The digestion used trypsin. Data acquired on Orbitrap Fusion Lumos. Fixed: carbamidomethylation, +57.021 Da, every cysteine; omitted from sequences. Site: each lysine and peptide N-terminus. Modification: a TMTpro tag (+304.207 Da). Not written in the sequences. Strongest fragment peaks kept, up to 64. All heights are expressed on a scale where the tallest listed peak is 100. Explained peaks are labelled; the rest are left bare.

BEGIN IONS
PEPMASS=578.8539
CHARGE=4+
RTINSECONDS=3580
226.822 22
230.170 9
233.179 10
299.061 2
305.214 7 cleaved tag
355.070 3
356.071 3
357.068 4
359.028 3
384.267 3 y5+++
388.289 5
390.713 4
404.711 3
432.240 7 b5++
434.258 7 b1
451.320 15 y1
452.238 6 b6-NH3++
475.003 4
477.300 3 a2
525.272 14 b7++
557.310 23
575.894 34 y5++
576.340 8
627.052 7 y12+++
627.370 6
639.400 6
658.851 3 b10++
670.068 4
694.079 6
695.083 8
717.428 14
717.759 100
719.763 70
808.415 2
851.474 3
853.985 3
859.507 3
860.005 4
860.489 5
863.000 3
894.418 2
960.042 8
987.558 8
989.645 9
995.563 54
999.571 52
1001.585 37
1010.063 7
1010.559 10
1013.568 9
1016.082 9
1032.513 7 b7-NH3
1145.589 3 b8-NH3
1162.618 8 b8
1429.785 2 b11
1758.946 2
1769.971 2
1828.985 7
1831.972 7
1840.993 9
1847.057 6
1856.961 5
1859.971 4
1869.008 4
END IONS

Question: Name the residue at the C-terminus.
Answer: Lysine (K).

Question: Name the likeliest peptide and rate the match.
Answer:
#1 EAAMRGEIPGLKK - high

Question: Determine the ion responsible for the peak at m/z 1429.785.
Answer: Peak m/z 1429.785 -> b11: the first 11 residues (EAAMRGEIPGL), charge 1+.

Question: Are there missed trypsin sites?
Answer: missed=2; after R5 and K12.